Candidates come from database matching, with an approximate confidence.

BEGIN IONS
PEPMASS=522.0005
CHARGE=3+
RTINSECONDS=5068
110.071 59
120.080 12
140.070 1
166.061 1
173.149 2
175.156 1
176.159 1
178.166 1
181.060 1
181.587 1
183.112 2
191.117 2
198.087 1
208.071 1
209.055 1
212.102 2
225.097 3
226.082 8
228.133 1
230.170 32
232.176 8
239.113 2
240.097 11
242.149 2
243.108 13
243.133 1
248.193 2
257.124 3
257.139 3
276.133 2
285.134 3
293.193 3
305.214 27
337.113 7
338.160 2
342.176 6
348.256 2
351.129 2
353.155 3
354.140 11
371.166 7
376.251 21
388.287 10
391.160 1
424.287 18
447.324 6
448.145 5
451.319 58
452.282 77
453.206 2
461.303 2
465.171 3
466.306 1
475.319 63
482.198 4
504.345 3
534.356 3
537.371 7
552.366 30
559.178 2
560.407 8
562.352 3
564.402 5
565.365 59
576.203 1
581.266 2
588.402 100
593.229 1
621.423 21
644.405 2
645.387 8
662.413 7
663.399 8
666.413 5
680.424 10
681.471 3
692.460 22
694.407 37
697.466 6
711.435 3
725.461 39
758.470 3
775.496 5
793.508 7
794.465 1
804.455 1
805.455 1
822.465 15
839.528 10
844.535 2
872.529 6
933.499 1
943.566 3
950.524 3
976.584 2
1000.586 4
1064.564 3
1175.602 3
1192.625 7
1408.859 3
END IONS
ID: [TMTpro]-AVIHFAGLK[TMTpro] (confidence 99%)
PTMs: a TMTpro tag on the N-terminus and a TMTpro tag on K9
Theoretical neutral mass: 1562.9794 Da
Precursor mass error: +0.2 ppm
Share of listed intensity explained: 48%
Cleavages seen: 8 of 8
Protein: UDP-glucose 4-epimerase (Gale, Q8R059)
Species: Mus musculus
Measured neutral mass: 1562.980 Da
Order not fixed by the main ion series: none
Assignments: 110.071 is imm. H | 120.080 is imm. F | 242.149 is int(AGL) | 257.139 is int(HF-CO) | 276.133 is int(FAG) | 285.134 is int(HF) | 305.214 is tag ion | 348.256 is a1 | 376.251 is b1 | 447.324 is a2 | 451.319 is y1 | 475.319 is b2 | 560.407 is a3 | 564.402 is y2 | 588.402 is b3 | 621.423 is y3 | 692.460 is y4 | 697.466 is a4 | 725.461 is b4 | 839.528 is y5 | 844.535 is a5 | 872.529 is b5 | 943.566 is b6 | 976.584 is y6 | 1000.586 is b7

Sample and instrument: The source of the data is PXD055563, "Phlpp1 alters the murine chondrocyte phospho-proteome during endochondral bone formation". Origin (species): Mus musculus. Experimental condition: material: chondrocytes; extract: total protein (unenriched); fraction: 11. The enzyme used for digestion was trypsin. The data come from Orbitrap Fusion Lumos.